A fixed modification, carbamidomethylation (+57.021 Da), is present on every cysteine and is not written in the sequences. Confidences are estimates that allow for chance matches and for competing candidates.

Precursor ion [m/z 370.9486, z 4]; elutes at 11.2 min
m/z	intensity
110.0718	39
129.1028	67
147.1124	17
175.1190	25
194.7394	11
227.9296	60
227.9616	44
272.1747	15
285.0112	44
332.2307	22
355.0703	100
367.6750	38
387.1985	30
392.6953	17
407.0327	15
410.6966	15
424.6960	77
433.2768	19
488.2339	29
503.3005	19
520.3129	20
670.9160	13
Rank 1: HNVHVM(+15.99)NISTGKK - 99%
Modifications: oxidation on M6 | Monoisotopic mass: 1479.7616 Da | Intensity explained: 45% | Bond coverage: 7 of 12 | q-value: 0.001 | Residues the ladder does not order: H1-H4, V5-M6, G11-K12
Marked peaks: immonium H = 110.0718, y1-18 = 129.1028, y1 = 147.1124, y3 = 332.2307, b6^2 = 367.6750, b7^2 = 424.6960, y4 = 433.2768, b4 = 488.2339, y5 = 520.3129

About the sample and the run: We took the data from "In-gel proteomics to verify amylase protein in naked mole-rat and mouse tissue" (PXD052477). Species in the dataset: Mus musculus and Heterocephalus glaber. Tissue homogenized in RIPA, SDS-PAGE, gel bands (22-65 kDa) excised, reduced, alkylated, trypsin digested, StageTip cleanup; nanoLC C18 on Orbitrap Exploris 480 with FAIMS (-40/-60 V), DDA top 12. Conditions of this sample: extract: in-gel tryptic digest. The digestion used trypsin. The instrument was Orbitrap Exploris 480, and the fragmentation method was HCD.